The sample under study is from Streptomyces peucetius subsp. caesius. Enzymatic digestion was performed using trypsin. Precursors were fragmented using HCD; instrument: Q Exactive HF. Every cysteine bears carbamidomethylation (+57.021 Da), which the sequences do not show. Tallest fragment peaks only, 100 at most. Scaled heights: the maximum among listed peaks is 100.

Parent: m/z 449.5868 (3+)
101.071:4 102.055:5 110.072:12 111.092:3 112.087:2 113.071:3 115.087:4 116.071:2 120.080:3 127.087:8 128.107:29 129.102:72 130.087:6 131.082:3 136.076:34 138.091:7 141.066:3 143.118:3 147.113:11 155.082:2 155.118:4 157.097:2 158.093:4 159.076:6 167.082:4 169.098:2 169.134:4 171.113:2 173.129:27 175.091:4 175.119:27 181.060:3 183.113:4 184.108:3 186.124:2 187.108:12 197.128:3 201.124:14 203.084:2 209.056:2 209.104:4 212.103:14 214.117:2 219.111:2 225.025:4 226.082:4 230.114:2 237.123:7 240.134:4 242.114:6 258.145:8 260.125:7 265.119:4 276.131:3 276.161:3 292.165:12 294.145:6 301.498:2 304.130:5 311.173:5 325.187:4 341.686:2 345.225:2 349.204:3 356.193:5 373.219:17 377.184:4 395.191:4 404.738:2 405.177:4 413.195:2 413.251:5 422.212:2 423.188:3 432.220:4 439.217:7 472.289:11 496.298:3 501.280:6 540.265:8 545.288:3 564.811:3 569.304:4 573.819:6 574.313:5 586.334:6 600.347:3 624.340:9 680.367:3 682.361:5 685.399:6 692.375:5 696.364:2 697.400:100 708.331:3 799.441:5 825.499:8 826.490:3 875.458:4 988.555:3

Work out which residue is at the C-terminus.
Arginine [R].

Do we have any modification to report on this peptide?
None to report.

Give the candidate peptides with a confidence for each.
VTGTYKPVQPTR, almost certain, 99%

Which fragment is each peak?
101.071 imm. Q | 112.087 imm. R-NH3 | 131.082 int(TG-CO) | 136.076 imm. Y | 141.066 int(TG-H2O) | 158.093 y1-NH3 | 159.076 int(TG) | 169.134 int(PV-CO) | 173.129 a2 | 175.119 y1 | 183.113 b2-H2O | 197.128 int(PV) | 201.124 b2 | 237.123 int(TY-CO) | 240.134 b3-H2O | 242.114 int(TGT-H2O) | 258.145 b3 | 260.125 int(TGT) | 265.119 int(TY) | 292.165 y5-NH3(2+) | 325.187 int(PVQ) | 349.204 y6(2+) | 356.193 y3-NH3 | 373.219 y3 | 404.738 y7-NH3(2+) | 413.251 y7(2+) | 423.188 int(TGTY) | 501.280 y4 | 564.811 y10-H2O(2+) | 573.819 y10(2+) | 600.347 y5 | 624.340 y11(2+) | 680.367 y6-NH3 | 697.400 y6 | 825.499 y7 | 988.555 y8

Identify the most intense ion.
m/z 697.400 is identified as y6, representing the last 6 residues (PVQPTR), charge 1+.

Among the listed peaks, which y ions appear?
y1, y3, y4, y5, y6, y7, y8, y10 and y11.

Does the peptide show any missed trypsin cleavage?
No site was missed.

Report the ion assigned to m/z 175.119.
m/z 175.119 represents y1, namely the last residue (R), charge 1+.